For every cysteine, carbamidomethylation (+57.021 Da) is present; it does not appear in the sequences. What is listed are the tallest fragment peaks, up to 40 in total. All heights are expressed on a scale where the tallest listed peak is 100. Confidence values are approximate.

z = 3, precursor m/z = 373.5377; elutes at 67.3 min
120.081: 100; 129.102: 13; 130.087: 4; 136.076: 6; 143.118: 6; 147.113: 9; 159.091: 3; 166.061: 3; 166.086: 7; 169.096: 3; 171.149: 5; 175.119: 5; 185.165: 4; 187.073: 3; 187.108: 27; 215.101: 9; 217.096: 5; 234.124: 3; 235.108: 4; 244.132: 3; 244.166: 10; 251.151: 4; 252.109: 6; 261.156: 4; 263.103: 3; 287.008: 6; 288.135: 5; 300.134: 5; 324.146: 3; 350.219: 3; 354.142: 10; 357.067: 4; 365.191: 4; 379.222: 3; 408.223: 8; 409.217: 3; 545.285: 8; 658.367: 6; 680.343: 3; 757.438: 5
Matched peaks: 147.113 y1 | 408.223 y3 | 545.285 y4 | 658.367 y5 | 757.438 y6 | 379.222 y6++ | 263.103 b2 | 129.102 y1-H2O | 130.087 y1-NH3 | 235.108 a2 | 187.108 internal-DV-CO | 215.101 internal-DV | 251.151 internal-IH | 252.109 internal-HN | 350.219 internal-VIH | 365.191 internal-IHN | 120.081 imm. F
Call: FDVVIHNFK 0.98
Modified residues: none; Formula: C54H79N13O13; Calculated mass: 1117.5920 Da; Error: -0.7 ppm; Matched intensity: 67%; Backbone bonds with an ion: 6 of 8; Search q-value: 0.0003; Protein match: L-carnitine dehydratase/bile acid-inducible protein F (Rmet_2948, Q1LJ55); Location: 100-108; Organism: Cupriavidus metallidurans; Residues the ladder does not order: F1-D2, N7-F8

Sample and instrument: Organism of origin: Cupriavidus metallidurans CH34. Experimental condition: medium: Tris-buffered mineral salt medium with sodium gluconate. Enzyme: trypsin. The measurements used Orbitrap Exploris 480 as the mass spectrometer and HCD for fragmentation.